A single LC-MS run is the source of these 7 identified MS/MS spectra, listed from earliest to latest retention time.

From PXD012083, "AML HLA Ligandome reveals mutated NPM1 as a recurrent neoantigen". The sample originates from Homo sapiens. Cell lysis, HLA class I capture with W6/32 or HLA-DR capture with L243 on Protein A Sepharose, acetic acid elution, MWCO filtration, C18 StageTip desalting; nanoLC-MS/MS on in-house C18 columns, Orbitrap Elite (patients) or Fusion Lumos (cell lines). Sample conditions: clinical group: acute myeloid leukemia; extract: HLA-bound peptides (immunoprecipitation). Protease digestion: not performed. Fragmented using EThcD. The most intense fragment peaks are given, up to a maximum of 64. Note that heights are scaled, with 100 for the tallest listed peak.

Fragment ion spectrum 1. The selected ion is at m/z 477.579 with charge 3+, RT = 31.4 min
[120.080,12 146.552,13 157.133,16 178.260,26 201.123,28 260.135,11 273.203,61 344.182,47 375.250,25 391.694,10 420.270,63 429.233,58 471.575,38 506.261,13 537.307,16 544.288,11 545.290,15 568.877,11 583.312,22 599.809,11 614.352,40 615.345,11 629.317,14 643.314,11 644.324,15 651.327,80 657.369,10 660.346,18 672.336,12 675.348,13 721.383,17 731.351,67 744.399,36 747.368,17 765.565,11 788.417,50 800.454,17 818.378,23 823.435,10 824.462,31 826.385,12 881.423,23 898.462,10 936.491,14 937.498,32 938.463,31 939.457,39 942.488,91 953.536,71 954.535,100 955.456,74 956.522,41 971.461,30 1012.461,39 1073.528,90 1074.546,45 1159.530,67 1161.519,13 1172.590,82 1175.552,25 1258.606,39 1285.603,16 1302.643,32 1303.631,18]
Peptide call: RVFGHSSGPMVEK
Match confidence: firm
Explained intensity: 53% | Observed mass: 1429.715 Da | Residues the ladder does not order: G8-P9
Peak identities:
[120.080,12[b2-NH3^2] 146.552,13[?] 157.133,16[?] 178.260,26[?] 201.123,28[?] 260.135,11[z2] 273.203,61[c2] 344.182,47[?] 375.250,25[a3] 391.694,10[?] 420.270,63[c3] 429.233,58[?] 471.575,38[parent-H2O^3] 506.261,13[y4] 537.307,16[?] 544.288,11[?] 545.290,15[?] 568.877,11[?] 583.312,22[?] 599.809,11[?] 614.352,40[c5] 615.345,11[?] 629.317,14[?] 643.314,11[y6-NH3] 644.324,15[z6] 651.327,80[c12^2] 657.369,10[?] 660.346,18[y6] 672.336,12[?] 675.348,13[?] 721.383,17[?] 731.351,67[z7] 744.399,36[?] 747.368,17[y7] 765.565,11[?] 788.417,50[c7] 800.454,17[?] 818.378,23[z8] 823.435,10[?] 824.462,31[?] 826.385,12[?] 881.423,23[?] 898.462,10[?] 936.491,14[?] 937.498,32[?] 938.463,31[?] 939.457,39[?] 942.488,91[c9] 953.536,71[?] 954.535,100[?] 955.456,74[z9] 956.522,41[?] 971.461,30[y9] 1012.461,39[z10] 1073.528,90[c10] 1074.546,45[?] 1159.530,67[z11] 1161.519,13[?] 1172.590,82[c11] 1175.552,25[y11] 1258.606,39[z12] 1285.603,16[?] 1302.643,32[?] 1303.631,18[?]]

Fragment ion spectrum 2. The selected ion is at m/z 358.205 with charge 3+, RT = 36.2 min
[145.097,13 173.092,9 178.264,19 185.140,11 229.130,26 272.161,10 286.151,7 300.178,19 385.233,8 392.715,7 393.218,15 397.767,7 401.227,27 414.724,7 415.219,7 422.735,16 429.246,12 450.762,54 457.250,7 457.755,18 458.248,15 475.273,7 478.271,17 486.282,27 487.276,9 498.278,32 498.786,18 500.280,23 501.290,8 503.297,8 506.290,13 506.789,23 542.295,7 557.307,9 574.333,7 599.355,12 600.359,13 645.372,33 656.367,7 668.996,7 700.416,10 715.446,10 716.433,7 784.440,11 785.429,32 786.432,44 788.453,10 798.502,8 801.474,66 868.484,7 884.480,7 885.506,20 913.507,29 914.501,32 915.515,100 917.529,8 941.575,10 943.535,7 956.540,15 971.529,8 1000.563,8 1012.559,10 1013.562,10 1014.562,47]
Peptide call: TAVWVARNR
Match confidence: firm
Explained intensity: 54% | Observed mass: 1071.593 Da | Residues the ladder does not order: none
Peak identities:
[145.097,13[a2] 173.092,9[b2] 178.264,19[?] 185.140,11[?] 229.130,26[?] 272.161,10[b3] 286.151,7[?] 300.178,19[z5^2] 385.233,8[?] 392.715,7[y6-NH3^2] 393.218,15[z6^2] 397.767,7[?] 401.227,27[y6^2] 414.724,7[?] 415.219,7[?] 422.735,16[?] 429.246,12[z3] 450.762,54[y7^2] 457.250,7[?] 457.755,18[?] 458.248,15[?] 475.273,7[?] 478.271,17[z8^2] 486.282,27[y8^2] 487.276,9[?] 498.278,32[?] 498.786,18[?] 500.280,23[z4] 501.290,8[z4+H] 503.297,8[?] 506.290,13[?] 506.789,23[?] 542.295,7[?] 557.307,9[b5] 574.333,7[c5] 599.355,12[z5] 600.359,13[z5+H] 645.372,33[c6] 656.367,7[?] 668.996,7[?] 700.416,10[?] 715.446,10[?] 716.433,7[?] 784.440,11[b7] 785.429,32[z6] 786.432,44[z6+H] 788.453,10[?] 798.502,8[?] 801.474,66[c7] 868.484,7[?] 884.480,7[?] 885.506,20[z7+H] 913.507,29[?] 914.501,32[?] 915.515,100[c8] 917.529,8[?] 941.575,10[?] 943.535,7[?] 956.540,15[z8+H] 971.529,8[?] 1000.563,8[?] 1012.559,10[?] 1013.562,10[?] 1014.562,47[?]]

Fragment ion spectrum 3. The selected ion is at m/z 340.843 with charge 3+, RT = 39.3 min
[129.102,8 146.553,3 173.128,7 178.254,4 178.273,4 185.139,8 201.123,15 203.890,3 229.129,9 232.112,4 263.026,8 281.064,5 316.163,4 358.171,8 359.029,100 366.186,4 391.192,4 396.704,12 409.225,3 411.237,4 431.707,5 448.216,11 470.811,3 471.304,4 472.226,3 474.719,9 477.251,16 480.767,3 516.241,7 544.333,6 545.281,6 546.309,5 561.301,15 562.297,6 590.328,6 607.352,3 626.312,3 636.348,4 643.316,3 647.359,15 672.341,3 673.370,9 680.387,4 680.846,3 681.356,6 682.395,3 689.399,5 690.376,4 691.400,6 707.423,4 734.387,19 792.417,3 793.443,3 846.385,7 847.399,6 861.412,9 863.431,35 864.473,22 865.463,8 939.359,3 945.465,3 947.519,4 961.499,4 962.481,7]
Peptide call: DLCKIGSER
Match confidence: firm
Explained intensity: 33% | Observed mass: 1019.507 Da | Residues the ladder does not order: D1-L2
Peak identities:
[129.102,8[?] 146.553,3[?] 173.128,7[?] 178.254,4[?] 178.273,4[?] 185.139,8[?] 201.123,15[a2] 203.890,3[?] 229.129,9[?] 232.112,4[?] 263.026,8[?] 281.064,5[?] 316.163,4[?] 358.171,8[?] 359.029,100[?] 366.186,4[?] 391.192,4[y3] 396.704,12[y7^2] 409.225,3[?] 411.237,4[?] 431.707,5[?] 448.216,11[y4] 470.811,3[?] 471.304,4[?] 472.226,3[?] 474.719,9[?] 477.251,16[c4] 480.767,3[?] 516.241,7[?] 544.333,6[?] 545.281,6[z5] 546.309,5[?] 561.301,15[y5] 562.297,6[?] 590.328,6[c5] 607.352,3[?] 626.312,3[?] 636.348,4[?] 643.316,3[?] 647.359,15[c6] 672.341,3[?] 673.370,9[z6] 680.387,4[?] 680.846,3[?] 681.356,6[?] 682.395,3[?] 689.399,5[y6] 690.376,4[?] 691.400,6[?] 707.423,4[?] 734.387,19[c7] 792.417,3[y7] 793.443,3[?] 846.385,7[?] 847.399,6[?] 861.412,9[?] 863.431,35[c8] 864.473,22[?] 865.463,8[?] 939.359,3[?] 945.465,3[?] 947.519,4[?] 961.499,4[?] 962.481,7[?]]

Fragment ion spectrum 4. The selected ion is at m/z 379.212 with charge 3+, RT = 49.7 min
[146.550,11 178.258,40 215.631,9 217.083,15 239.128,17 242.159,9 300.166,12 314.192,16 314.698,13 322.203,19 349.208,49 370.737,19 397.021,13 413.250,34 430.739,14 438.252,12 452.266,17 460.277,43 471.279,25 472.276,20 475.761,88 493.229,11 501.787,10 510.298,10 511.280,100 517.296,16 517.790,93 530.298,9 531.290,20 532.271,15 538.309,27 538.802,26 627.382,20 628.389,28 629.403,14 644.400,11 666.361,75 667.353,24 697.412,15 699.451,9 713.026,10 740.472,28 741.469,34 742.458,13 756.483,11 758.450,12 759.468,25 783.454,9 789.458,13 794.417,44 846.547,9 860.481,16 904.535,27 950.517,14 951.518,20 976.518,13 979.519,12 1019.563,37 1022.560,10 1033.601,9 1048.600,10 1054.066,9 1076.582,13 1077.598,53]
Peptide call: TDYLRQRAL
Match confidence: firm
Explained intensity: 52% | Observed mass: 1134.614 Da | Residues the ladder does not order: none
Peak identities:
[146.550,11[?] 178.258,40[?] 215.631,9[?] 217.083,15[b2] 239.128,17[?] 242.159,9[?] 300.166,12[?] 314.192,16[z5^2] 314.698,13[?] 322.203,19[y5^2] 349.208,49[?] 370.737,19[z6^2] 397.021,13[?] 413.250,34[?] 430.739,14[?] 438.252,12[?] 452.266,17[z7^2] 460.277,43[y7^2] 471.279,25[z4] 472.276,20[?] 475.761,88[c7^2] 493.229,11[b4] 501.787,10[?] 510.298,10[?] 511.280,100[c8^2] 517.296,16[?] 517.790,93[y8^2] 530.298,9[?] 531.290,20[?] 532.271,15[?] 538.309,27[?] 538.802,26[?] 627.382,20[z5] 628.389,28[z5+H] 629.403,14[?] 644.400,11[?] 666.361,75[c5] 667.353,24[?] 697.412,15[?] 699.451,9[?] 713.026,10[?] 740.472,28[z6] 741.469,34[z6+H] 742.458,13[?] 756.483,11[y6] 758.450,12[?] 759.468,25[?] 783.454,9[?] 789.458,13[?] 794.417,44[c6] 846.547,9[?] 860.481,16[?] 904.535,27[z7+H] 950.517,14[c7] 951.518,20[?] 976.518,13[?] 979.519,12[?] 1019.563,37[z8+H] 1022.560,10[?] 1033.601,9[?] 1048.600,10[?] 1054.066,9[?] 1076.582,13[?] 1077.598,53[?]]

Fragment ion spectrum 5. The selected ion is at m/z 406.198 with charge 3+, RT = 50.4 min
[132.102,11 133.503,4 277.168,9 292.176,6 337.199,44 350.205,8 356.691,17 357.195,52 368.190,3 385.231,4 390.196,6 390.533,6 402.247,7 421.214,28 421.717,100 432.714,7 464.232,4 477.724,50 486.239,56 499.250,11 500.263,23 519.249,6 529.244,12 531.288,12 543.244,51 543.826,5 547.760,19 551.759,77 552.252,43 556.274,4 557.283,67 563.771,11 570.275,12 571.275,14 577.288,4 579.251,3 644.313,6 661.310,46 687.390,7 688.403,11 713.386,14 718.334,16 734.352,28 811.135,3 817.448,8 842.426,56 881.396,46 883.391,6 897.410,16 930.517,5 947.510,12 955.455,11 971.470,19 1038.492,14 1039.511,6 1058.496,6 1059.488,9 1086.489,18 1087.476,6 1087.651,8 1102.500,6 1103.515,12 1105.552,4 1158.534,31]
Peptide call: YRYGREEML
Match confidence: firm
Explained intensity: 65% | Observed mass: 1215.572 Da | Residues the ladder does not order: none
Peak identities:
[132.102,11[y1] 133.503,4[?] 277.168,9[?] 292.176,6[a2] 337.199,44[c2] 350.205,8[?] 356.691,17[?] 357.195,52[c5^2] 368.190,3[?] 385.231,4[?] 390.196,6[?] 390.533,6[?] 402.247,7[?] 421.214,28[?] 421.717,100[c6^2] 432.714,7[?] 464.232,4[?] 477.724,50[b7^2] 486.239,56[c7^2] 499.250,11[?] 500.263,23[c3] 519.249,6[z8^2] 529.244,12[?] 531.288,12[?] 543.244,51[b8^2] 543.826,5[?] 547.760,19[?] 551.759,77[c8^2] 552.252,43[?] 556.274,4[c4-H] 557.283,67[c4] 563.771,11[?] 570.275,12[?] 571.275,14[?] 577.288,4[?] 579.251,3[?] 644.313,6[?] 661.310,46[z5] 687.390,7[?] 688.403,11[?] 713.386,14[c5] 718.334,16[z6] 734.352,28[y6] 811.135,3[?] 817.448,8[?] 842.426,56[c6] 881.396,46[z7] 883.391,6[?] 897.410,16[y7] 930.517,5[?] 947.510,12[?] 955.455,11[?] 971.470,19[c7] 1038.492,14[?] 1039.511,6[?] 1058.496,6[?] 1059.488,9[?] 1086.489,18[?] 1087.476,6[?] 1087.651,8[?] 1102.500,6[c8] 1103.515,12[?] 1105.552,4[?] 1158.534,31[?]]

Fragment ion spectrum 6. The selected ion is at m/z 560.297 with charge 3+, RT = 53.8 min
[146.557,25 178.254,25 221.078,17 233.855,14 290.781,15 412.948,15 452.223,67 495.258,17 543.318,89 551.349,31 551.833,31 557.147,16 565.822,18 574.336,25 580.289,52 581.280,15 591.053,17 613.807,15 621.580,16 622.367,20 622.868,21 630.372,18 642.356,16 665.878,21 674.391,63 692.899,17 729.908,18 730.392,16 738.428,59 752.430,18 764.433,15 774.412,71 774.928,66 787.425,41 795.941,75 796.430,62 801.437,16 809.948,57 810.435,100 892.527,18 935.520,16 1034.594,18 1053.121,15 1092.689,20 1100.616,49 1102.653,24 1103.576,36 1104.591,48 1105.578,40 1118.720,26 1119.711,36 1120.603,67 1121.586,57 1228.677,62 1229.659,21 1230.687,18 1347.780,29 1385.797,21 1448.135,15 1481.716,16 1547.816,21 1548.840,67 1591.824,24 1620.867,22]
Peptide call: DYRQKQVVILSQDS
Match confidence: firm
Explained intensity: 40% | Observed mass: 1677.869 Da | Residues the ladder does not order: K5-V7
Peak identities:
[146.557,25[?] 178.254,25[?] 221.078,17[y2] 233.855,14[?] 290.781,15[?] 412.948,15[?] 452.223,67[c3] 495.258,17[?] 543.318,89[?] 551.349,31[?] 551.833,31[?] 557.147,16[?] 565.822,18[b9^2] 574.336,25[c9^2] 580.289,52[c4] 581.280,15[?] 591.053,17[?] 613.807,15[?] 621.580,16[?] 622.367,20[b10^2] 622.868,21[b10^2 iso1] 630.372,18[?] 642.356,16[?] 665.878,21[b11^2] 674.391,63[c11^2] 692.899,17[z12^2] 729.908,18[b12^2] 730.392,16[?] 738.428,59[c12^2] 752.430,18[?] 764.433,15[?] 774.412,71[z13^2] 774.928,66[?] 787.425,41[b13^2] 795.941,75[c13^2] 796.430,62[?] 801.437,16[?] 809.948,57[?] 810.435,100[?] 892.527,18[?] 935.520,16[c7] 1034.594,18[c8] 1053.121,15[?] 1092.689,20[?] 1100.616,49[z10] 1102.653,24[?] 1103.576,36[?] 1104.591,48[?] 1105.578,40[?] 1118.720,26[?] 1119.711,36[?] 1120.603,67[?] 1121.586,57[?] 1228.677,62[z11] 1229.659,21[?] 1230.687,18[?] 1347.780,29[c11] 1385.797,21[?] 1448.135,15[?] 1481.716,16[?] 1547.816,21[z13] 1548.840,67[z13+H] 1591.824,24[?] 1620.867,22[?]]

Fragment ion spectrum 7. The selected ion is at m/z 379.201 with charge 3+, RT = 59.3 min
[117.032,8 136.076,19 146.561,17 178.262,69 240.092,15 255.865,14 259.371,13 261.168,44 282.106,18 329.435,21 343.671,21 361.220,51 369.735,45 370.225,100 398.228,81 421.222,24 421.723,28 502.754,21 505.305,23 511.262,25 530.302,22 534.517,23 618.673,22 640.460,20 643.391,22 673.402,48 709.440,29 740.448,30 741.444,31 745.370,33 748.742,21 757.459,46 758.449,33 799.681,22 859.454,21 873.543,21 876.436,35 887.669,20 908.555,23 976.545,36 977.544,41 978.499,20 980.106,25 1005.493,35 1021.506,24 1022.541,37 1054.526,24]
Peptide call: RSHYSPIYL
Match confidence: firm
Explained intensity: 21% | Observed mass: 1134.581 Da | Residues the ladder does not order: R1-S2, Y4-S5
Peak identities:
[117.032,8[?] 136.076,19[imm Y] 146.561,17[?] 178.262,69[?] 240.092,15[?] 255.865,14[?] 259.371,13[?] 261.168,44[c2] 282.106,18[?] 329.435,21[?] 343.671,21[?] 361.220,51[?] 369.735,45[?] 370.225,100[?] 398.228,81[c3] 421.222,24[b7^2] 421.723,28[?] 502.754,21[b8^2] 505.305,23[y4] 511.262,25[c8^2] 530.302,22[?] 534.517,23[?] 618.673,22[?] 640.460,20[?] 643.391,22[?] 673.402,48[?] 709.440,29[?] 740.448,30[?] 741.444,31[?] 745.370,33[c6] 748.742,21[?] 757.459,46[?] 758.449,33[?] 799.681,22[?] 859.454,21[?] 873.543,21[?] 876.436,35[z7] 887.669,20[?] 908.555,23[?] 976.545,36[?] 977.544,41[?] 978.499,20[?] 980.106,25[?] 1005.493,35[?] 1021.506,24[?] 1022.541,37[?] 1054.526,24[?]]